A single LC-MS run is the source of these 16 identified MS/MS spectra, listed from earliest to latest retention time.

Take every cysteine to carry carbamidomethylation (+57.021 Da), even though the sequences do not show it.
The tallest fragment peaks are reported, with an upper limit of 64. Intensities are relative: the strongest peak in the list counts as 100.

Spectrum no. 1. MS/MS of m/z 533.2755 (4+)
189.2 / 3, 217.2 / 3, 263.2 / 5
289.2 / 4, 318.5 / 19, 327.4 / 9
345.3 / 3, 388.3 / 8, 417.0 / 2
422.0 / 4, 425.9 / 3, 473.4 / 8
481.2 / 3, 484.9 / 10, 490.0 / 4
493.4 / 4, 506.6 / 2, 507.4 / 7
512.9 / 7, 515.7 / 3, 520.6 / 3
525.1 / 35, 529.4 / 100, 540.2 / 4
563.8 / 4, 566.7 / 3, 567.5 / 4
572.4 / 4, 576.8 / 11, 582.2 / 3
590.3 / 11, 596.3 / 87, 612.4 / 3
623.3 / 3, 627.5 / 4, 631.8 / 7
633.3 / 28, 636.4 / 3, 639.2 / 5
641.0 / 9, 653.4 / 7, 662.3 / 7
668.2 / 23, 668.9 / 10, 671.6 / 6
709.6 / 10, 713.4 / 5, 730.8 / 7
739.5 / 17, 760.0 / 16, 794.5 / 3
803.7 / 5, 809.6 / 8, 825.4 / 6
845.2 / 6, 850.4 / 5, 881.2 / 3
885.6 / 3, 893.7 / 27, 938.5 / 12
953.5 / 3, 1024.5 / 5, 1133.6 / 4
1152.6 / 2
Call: KSEPAVTHQKAQGDQHVNR, 99%
Formula: C88H144N32O30 | Bonds covered: 14 of 18 | Precursor neutral mass: 2129.073 Da
What each peak is:
y16+++ 596.3
y4 525.1
y17-H2O+++ or y17-NH3+++ 633.3
y16++ 893.7
y18+++ 668.2
b14++ 739.5
y13++ 760.0
y10++ 576.8
y12++ 709.6
y11++ 641.0
y5++ 327.4
y12+++ 473.4
y14++ 809.6
y3 388.3
y9++ 512.9
y7 825.4
b8 850.4
b7 713.4
y9 1024.5
y2 289.2
b3 345.3
b6 612.4
y8 953.5
y10 1152.6

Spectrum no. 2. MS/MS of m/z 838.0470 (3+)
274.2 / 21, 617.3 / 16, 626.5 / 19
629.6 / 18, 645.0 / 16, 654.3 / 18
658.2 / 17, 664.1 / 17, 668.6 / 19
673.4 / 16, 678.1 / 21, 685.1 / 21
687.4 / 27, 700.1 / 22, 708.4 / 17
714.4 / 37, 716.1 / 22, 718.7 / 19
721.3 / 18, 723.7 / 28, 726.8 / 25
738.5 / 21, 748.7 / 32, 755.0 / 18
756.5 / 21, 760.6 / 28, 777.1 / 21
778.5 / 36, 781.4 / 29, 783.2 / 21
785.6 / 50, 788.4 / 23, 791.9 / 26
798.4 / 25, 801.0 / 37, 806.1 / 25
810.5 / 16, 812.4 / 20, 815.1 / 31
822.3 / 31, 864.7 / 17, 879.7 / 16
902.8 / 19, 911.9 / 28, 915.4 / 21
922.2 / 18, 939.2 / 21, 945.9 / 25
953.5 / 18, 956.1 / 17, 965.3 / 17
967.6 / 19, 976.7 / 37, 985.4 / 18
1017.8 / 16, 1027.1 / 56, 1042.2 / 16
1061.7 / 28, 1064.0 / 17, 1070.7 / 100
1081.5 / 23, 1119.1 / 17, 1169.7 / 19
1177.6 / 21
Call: SADVSTEGETRQHQAAAHSNMER, 99%
Formula: C98H158N36O40S | Bonds covered: 10 of 22 | Precursor neutral mass: 2511.119 Da
What each peak is:
y19++ 1070.7
y18++ 1027.1
y21+++ 785.6
y17++ 976.7
y19+++ 714.4
y16++ 911.9
b13++ 700.1
b18++ 939.2
b3 274.2
y8 915.4
y21++ 1177.6
b22++ 1169.7
y11++ or b18+++ 626.5
b14-H2O++ 755.0

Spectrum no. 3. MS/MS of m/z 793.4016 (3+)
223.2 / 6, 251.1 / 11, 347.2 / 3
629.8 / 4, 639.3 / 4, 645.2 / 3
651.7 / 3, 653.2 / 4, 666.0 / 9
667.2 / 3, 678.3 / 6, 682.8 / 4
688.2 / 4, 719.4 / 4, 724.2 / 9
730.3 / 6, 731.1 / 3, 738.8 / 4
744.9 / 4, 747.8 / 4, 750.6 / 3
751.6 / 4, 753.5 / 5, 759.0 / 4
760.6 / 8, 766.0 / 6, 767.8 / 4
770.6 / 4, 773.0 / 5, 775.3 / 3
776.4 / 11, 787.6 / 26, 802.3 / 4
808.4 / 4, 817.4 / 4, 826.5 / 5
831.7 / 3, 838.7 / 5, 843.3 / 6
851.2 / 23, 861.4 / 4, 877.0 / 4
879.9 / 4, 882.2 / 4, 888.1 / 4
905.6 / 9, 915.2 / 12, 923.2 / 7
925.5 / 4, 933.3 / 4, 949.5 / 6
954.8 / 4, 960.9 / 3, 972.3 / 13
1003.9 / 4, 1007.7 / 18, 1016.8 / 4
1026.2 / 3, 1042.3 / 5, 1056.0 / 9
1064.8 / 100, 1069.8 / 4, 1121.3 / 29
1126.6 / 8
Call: HLNANQPASDRAVAGNGVGSTSVR, 90%
Formula: C96H160N36O35 | Bonds covered: 7 of 23 | Precursor neutral mass: 2377.183 Da
What each peak is:
y22++ 1064.8
y23++ 1121.3
parent-H2O+++ 787.6
y18++ 851.2
y21++ 1007.7
y20++ 972.3
b2 251.1
y14++ 666.0
a2 223.2
b6 678.3
b3-H2O 347.2
b7 775.3

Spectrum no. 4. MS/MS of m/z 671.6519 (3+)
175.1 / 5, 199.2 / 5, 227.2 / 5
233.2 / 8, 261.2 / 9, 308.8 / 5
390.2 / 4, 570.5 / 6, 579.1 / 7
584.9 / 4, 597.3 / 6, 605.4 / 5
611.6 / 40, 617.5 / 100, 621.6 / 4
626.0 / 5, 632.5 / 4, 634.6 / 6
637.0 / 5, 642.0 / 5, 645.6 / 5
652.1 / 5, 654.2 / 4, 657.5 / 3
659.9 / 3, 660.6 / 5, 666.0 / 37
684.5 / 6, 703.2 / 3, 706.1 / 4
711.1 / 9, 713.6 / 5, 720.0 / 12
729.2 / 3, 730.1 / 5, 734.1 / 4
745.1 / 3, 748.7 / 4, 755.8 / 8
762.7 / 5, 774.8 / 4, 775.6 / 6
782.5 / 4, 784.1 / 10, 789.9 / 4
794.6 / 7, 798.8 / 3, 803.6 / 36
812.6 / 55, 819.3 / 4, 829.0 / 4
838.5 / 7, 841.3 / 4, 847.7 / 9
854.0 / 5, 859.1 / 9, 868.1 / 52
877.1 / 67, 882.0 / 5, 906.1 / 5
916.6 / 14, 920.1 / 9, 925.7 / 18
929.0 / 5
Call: YPEGGAAVESSSFDRRER, 99%
Formula: C84H129N27O31 | Bonds covered: 8 of 17 | Precursor neutral mass: 2011.934 Da
What each peak is:
y17+++ 617.5
y16++ 877.1
y15++ 812.6
y16-H2O++ 868.1
parent-H2O+++ 666.0
y15-H2O++ 803.6
y17++ 925.7
y17-H2O++ 916.6
y12++ 720.0
y14++ 784.1
y12-H2O++ 711.1
b2 261.2
b17++ 920.1
a2 233.2
y13++ 755.8
y11++ 684.5
y1 175.1
b3 390.2

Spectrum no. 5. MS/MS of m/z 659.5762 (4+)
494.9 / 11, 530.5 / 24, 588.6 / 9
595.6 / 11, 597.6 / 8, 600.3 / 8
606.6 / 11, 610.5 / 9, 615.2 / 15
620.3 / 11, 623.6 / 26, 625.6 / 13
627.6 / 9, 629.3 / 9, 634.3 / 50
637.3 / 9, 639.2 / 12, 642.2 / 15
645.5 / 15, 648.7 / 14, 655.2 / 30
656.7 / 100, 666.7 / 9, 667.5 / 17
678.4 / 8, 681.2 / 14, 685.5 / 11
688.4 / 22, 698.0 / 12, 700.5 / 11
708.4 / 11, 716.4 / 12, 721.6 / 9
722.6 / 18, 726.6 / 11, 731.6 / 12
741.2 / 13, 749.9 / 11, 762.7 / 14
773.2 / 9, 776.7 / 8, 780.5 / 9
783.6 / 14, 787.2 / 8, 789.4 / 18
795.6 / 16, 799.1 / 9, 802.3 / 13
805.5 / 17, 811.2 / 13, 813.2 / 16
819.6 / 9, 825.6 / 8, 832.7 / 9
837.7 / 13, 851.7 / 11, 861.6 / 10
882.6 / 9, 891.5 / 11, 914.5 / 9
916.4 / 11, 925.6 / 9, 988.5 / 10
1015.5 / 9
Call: GKIAVTESGATCQSWAAQTPHAHAR, 90%
Formula: C111H175N37O36S | Bonds covered: 7 of 24 | Precursor neutral mass: 2634.276 Da
What each peak is:
parent-H2O++++ 655.2
y6 688.4
y7 789.4
y14++ 811.2
y9 988.5
y15++ 861.6
y17++ 925.6
b12++ 588.6
b11 1015.5
b10 914.5

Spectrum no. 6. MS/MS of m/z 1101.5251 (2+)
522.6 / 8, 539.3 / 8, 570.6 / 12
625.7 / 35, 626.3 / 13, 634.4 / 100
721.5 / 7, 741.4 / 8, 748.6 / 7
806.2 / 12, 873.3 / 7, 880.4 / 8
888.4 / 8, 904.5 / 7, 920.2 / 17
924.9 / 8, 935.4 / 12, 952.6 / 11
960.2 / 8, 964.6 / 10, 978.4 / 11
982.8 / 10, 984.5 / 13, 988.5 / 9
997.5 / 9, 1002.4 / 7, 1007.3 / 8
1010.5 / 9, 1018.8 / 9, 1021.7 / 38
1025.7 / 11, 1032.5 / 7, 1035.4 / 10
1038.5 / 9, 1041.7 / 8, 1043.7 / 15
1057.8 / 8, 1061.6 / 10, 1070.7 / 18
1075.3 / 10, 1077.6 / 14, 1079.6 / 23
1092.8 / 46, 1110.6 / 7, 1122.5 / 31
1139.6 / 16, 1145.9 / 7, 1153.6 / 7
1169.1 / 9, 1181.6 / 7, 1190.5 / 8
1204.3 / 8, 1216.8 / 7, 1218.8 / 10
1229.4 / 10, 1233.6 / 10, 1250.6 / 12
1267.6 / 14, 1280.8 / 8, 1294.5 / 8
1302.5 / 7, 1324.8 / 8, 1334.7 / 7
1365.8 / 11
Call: SFEVEEVDQPPNSSTPQRR, 90%
Formula: C92H144N28O35 | Bonds covered: 6 of 18 | Precursor neutral mass: 2201.036 Da
What each peak is:
y11++ 634.4
parent-H2O++ 1092.8
y10-NH3 1122.5
y16++ 920.2
y10 1139.6
y11 1267.6
y17++ 984.5
y14++ 806.2
y11-NH3 1250.6
b8 935.4
y10++ 570.6
y13++ 741.4
y4-NH3 539.3

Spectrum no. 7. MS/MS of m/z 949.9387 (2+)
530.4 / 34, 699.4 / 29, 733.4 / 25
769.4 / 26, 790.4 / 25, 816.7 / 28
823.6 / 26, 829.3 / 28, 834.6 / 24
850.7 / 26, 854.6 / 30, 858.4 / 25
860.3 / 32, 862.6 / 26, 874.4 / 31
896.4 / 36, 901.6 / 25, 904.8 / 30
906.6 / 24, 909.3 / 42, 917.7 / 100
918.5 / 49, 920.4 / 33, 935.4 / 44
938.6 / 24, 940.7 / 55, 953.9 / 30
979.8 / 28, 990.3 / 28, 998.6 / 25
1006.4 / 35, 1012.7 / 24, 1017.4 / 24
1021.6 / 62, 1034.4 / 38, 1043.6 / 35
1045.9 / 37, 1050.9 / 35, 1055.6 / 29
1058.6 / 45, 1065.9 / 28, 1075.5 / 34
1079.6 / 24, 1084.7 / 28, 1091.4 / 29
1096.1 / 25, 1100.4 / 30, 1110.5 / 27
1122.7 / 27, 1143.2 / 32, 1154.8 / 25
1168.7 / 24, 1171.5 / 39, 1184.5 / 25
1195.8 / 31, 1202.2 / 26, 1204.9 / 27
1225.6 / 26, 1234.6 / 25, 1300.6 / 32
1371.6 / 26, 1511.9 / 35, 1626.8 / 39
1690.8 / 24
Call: HADGM(ox)AELGEQVDNLQR, 90%
Formula: C76H123N25O30S | Bonds covered: 6 of 16 | Precursor neutral mass: 1897.863 Da
What each peak is:
parent-H2O++ 940.7
y9 1058.6
y10 1171.5
y4 530.4
y11 1300.6
y12 1371.6
y15 1690.8

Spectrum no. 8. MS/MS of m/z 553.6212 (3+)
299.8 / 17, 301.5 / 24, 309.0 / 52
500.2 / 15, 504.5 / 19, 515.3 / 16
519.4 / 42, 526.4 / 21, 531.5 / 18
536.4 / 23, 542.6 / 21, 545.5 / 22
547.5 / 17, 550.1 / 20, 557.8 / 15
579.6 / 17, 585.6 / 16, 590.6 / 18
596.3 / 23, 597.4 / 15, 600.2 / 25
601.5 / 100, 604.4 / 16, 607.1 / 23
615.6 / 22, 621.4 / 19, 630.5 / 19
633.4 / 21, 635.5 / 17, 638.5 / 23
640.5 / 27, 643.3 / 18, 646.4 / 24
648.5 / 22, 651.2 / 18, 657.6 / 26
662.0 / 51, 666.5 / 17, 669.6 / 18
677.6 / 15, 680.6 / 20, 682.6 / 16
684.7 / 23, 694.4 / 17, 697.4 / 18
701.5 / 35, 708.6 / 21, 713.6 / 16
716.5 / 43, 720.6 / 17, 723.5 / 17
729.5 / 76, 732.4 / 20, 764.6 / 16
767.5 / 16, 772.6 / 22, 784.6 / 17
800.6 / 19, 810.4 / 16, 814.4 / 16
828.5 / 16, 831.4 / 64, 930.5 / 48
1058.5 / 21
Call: GRGFTPIVDDPVTER, 99%
Formula: C72H115N21O24 | Bonds covered: 9 of 14 | Precursor neutral mass: 1657.842 Da
What each peak is:
y5 601.5
b7 729.5
y7 831.4
b6++ 309.0
y8 930.5
y6 716.5
b5 519.4
y5++ 301.5
b10 1058.5
y4 504.5
y11++ 621.4
y13++ 723.5
b8 828.5

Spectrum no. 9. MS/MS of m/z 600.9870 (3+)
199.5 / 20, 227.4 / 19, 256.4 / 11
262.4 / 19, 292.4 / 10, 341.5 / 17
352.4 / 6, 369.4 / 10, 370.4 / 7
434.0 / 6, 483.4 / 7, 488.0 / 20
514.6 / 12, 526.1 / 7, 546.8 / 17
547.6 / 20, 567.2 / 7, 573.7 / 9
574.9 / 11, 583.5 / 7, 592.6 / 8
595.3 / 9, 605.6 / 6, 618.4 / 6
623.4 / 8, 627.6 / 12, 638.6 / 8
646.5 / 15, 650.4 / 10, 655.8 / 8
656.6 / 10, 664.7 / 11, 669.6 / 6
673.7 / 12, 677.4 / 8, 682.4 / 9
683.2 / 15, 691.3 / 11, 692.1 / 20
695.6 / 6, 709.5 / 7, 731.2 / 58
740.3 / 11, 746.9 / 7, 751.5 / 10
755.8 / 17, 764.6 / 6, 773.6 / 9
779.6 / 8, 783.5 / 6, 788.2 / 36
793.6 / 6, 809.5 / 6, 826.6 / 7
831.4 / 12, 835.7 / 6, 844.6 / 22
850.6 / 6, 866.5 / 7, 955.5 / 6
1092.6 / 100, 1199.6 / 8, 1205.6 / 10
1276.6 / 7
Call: ILNPSAIPEDKFVDSR, 99%
Formula: C80H129N21O26 | Bonds covered: 9 of 15 | Precursor neutral mass: 1799.939 Da
What each peak is:
y9 1092.6
y13++ 731.2
y14++ 788.2
y15++ 844.6
y13+++ 488.0
a2 199.5
y2 262.4
b2 227.4
y9++ 546.8
b3 341.5
y12-H2O++ 673.7
y6 751.5
y12++ 682.4
y5 623.4
b7 709.5
y7 866.5
y7++ 434.0
y15-H2O++ 835.7
y5-H2O 605.6

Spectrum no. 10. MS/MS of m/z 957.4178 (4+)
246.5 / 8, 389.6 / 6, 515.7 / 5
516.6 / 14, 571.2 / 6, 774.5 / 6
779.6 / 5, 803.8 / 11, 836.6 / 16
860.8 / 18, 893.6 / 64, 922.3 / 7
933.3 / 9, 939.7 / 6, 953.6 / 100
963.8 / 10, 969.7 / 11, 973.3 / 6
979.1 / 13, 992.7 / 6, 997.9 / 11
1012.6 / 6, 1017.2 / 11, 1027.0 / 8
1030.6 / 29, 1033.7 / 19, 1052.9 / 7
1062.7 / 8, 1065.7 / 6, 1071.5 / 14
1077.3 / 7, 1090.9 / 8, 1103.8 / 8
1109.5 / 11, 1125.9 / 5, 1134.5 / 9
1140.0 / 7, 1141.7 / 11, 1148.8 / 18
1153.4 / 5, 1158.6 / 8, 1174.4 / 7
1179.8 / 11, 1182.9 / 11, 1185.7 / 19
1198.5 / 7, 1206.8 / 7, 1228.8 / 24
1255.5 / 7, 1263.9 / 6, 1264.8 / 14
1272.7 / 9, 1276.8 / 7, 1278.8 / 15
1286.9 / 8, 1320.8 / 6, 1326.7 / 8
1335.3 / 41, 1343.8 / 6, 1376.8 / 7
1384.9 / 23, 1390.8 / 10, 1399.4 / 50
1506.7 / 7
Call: CLDIDECRTITEACRGDMVCVNQHGGYLCAPR, 99%
Formula: C153H248N50O53S6 | Bonds covered: 14 of 31 | Precursor neutral mass: 3825.642 Da
What each peak is:
y8 893.6
b23++ 1399.4
b22++ 1335.3
y9 1030.6
b20++ 1228.8
b17++ 1033.7
b19++ 1148.8
y7 836.6
b27+++ 1071.5
b24+++ 979.1
b25+++ 997.9
b26+++ 1017.2
y10-NH3 1141.7
b23+++ 933.3
y11 1272.7
y10 1158.6
b8 1062.7
b10 1276.8
b12 1506.7
y9-H2O 1012.6
y6 779.6
y19++ 1125.9

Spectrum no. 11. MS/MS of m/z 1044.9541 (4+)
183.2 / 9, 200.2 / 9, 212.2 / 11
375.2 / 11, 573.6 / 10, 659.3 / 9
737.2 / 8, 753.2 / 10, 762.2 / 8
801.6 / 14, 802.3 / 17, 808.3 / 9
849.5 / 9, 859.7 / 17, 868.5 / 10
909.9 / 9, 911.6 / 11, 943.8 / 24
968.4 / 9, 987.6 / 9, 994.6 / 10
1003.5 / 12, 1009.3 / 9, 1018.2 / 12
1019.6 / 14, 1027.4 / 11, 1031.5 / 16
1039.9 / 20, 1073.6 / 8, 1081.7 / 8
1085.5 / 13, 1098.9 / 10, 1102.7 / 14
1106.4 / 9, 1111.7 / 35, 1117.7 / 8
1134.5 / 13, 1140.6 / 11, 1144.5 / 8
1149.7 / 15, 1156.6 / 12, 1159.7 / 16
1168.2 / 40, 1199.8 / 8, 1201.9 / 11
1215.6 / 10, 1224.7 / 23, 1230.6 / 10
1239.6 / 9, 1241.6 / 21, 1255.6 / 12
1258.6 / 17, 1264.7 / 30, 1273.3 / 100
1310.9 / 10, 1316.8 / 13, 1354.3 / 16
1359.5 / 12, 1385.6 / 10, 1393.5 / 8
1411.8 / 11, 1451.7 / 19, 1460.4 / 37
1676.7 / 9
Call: QVYDSKYCLTPNYPIIGEDEDQYNHSHHNFYNSE, 90%
Formula: C184H254N48O63S | Bonds covered: 9 of 33 | Precursor neutral mass: 4175.787 Da
What each peak is:
y21++ 1273.3
y19++ 1168.2
y24++ 1460.4
y18++ 1111.7
y20++ or y30+++ 1224.7
b10-NH3 1241.6
b10 1258.6
y9 1134.5
b8-NH3 1027.4
b9-NH3 1140.6
y23++ 1411.8
y11 1385.6
a10 1230.6
y20-H2O++ 1215.6
y5 659.3
a2 200.2
y13 1676.7

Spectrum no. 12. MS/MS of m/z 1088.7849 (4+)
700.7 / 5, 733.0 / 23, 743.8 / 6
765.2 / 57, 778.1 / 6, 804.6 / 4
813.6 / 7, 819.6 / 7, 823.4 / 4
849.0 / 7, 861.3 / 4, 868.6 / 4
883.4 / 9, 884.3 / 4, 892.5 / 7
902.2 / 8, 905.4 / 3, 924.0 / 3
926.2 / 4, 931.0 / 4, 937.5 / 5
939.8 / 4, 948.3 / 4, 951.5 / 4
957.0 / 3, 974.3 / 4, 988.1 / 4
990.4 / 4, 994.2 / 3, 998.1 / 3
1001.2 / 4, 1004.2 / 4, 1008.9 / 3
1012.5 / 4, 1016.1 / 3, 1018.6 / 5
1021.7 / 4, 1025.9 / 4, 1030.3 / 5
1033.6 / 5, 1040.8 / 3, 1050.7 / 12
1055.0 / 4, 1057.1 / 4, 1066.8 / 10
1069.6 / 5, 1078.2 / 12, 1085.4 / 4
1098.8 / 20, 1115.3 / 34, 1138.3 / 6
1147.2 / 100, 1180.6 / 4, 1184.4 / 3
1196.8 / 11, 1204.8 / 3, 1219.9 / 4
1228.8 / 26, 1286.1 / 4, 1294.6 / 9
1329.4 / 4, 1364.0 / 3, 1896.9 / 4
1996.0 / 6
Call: TDTVYRSPIM(ox)NPYAASLYPPPQAPAANYPAAAARAPVM(ox)CR, 90%
Formula: C192H295N53O57S3 | Bonds covered: 11 of 39 | Precursor neutral mass: 4351.110 Da
What each peak is:
y22++ 1147.2
y22+++ 765.2
y23++ 1228.8
y21+++ 733.0
y21++ 1098.8
b11 1294.6
y17++ 902.2
b15++ 849.0
y18++ 937.5
b9 1033.6
b17 1896.9
b10 1180.6
b7 823.4
y7 905.4

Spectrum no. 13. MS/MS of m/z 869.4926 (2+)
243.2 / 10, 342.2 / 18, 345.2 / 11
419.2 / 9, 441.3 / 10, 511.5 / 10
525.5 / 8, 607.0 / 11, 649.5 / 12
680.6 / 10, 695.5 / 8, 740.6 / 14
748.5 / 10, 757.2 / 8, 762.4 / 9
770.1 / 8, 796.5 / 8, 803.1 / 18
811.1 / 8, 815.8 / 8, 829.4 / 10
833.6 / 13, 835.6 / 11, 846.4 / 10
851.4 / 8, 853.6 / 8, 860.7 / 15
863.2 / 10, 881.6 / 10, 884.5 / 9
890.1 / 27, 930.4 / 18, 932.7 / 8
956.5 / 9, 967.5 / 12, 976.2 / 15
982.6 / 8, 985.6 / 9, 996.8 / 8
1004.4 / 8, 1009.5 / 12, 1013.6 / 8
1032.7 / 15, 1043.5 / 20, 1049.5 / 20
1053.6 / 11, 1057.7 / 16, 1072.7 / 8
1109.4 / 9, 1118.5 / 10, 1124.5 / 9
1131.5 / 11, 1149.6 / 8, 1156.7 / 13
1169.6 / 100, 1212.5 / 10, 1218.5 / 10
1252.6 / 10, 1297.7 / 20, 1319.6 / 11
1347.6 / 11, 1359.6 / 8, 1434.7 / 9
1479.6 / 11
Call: IEVVKPSDLGVDLTPR, 99%
Formula: C77H132N20O25 | Bonds covered: 8 of 15 | Precursor neutral mass: 1736.971 Da
What each peak is:
y11 1169.6
y12 1297.7
b3 342.2
parent-H2O++ 860.7
y9-H2O 967.5
b6-NH3 or y12++ 649.5
b12 1252.6
b2 243.2
y14++ 748.5
b4 441.3
y9 985.6
b8-NH3 851.4
y10 1072.7
y7 757.2

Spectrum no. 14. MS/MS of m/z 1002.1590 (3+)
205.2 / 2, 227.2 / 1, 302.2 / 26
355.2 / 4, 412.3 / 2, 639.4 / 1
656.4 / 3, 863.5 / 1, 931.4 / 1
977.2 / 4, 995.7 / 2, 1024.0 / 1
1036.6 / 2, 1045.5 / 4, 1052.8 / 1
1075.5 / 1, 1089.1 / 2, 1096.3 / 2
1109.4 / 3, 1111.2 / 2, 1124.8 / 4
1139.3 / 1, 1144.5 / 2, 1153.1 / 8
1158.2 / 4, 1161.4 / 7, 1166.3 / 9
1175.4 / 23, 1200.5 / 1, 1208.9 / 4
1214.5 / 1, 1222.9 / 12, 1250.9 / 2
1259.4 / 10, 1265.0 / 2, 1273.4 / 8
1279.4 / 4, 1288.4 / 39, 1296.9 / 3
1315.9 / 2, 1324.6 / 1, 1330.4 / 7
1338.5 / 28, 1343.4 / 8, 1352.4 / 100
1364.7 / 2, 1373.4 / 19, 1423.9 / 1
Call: SATPMPESERLWLARPEPQATPEQPW, 90%
Formula: C134H202N36O41S | Bonds covered: 8 of 25 | Precursor neutral mass: 3003.455 Da
What each peak is:
b24++ 1352.4
b23++ 1288.4
y2 302.2
b21++ 1175.4
y23++ 1373.4
y21++ 1259.4
b21-H2O++ 1166.3
b24-H2O++ 1343.4
b20++ 1124.8
y5 656.4
b19++ 1089.1
y1 205.2
y9-NH3 1036.6

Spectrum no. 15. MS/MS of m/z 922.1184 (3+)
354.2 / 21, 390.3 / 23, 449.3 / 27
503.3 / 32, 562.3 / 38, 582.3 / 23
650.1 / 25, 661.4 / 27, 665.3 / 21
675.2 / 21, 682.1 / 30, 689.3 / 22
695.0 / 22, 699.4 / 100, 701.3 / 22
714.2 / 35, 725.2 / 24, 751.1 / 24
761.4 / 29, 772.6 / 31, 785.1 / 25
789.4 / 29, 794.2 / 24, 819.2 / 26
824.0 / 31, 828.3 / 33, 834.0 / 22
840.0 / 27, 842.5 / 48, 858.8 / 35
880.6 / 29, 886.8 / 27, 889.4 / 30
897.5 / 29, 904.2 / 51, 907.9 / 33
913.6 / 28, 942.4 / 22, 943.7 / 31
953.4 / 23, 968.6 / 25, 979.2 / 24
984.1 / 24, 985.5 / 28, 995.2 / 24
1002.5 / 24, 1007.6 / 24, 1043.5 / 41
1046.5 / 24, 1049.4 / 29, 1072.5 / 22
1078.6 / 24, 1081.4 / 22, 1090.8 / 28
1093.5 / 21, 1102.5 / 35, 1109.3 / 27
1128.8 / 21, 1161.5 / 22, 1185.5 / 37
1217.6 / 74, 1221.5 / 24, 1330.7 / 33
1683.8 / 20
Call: YVWLVYEQPQQLDCNEPVLTNR, 99%
Formula: C124H186N32O38S | Bonds covered: 14 of 21 | Precursor neutral mass: 2763.333 Da
What each peak is:
y6 699.4
y10 1217.6
y14++ 842.5
b4 562.3
y9 1102.5
y11 1330.7
y7 828.3
y4 503.3
y15-H2O++ 897.5
b3 449.3
b5 661.4
y13-H2O++ 785.1
y13++ 794.2
y3 390.3
b7 953.4
y8 942.4
b9-NH3 1161.5
y14 1683.8

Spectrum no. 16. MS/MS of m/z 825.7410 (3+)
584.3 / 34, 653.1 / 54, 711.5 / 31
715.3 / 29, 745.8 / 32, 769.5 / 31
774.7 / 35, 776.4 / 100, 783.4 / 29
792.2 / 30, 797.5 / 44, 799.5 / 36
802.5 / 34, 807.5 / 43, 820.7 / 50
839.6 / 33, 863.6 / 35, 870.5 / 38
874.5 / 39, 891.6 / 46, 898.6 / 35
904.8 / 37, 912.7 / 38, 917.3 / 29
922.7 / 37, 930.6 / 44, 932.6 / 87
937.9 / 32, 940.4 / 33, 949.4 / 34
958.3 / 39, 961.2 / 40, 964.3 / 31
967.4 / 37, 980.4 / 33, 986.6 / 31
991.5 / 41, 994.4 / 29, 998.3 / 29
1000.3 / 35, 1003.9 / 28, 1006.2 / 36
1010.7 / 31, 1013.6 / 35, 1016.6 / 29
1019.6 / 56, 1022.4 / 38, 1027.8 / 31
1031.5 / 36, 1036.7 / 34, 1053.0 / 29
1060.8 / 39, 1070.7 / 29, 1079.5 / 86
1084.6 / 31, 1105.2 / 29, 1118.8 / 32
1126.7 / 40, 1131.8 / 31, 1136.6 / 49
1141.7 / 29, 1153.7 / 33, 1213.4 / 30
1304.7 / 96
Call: TNNLVTVEGGWPQFGVGAEICAR, 90%
Formula: C108H167N31O34S | Bonds covered: 7 of 22 | Precursor neutral mass: 2474.201 Da
What each peak is:
y7 776.4
y12 1304.7
y9 932.6
y10 1079.5
y12++ 653.1
y14++ 774.7
y13++ 745.8
y17++ 917.3

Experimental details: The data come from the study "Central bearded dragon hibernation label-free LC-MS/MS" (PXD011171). The biological source of the sample is Pogona vitticeps. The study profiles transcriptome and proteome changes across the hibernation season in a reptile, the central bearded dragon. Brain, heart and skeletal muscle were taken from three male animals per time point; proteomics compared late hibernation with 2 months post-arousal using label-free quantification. Enzyme: trypsin. The spectra were recorded on Orbitrap Fusion Lumos. The fragment scans are low resolution (about ±0.5 m/z).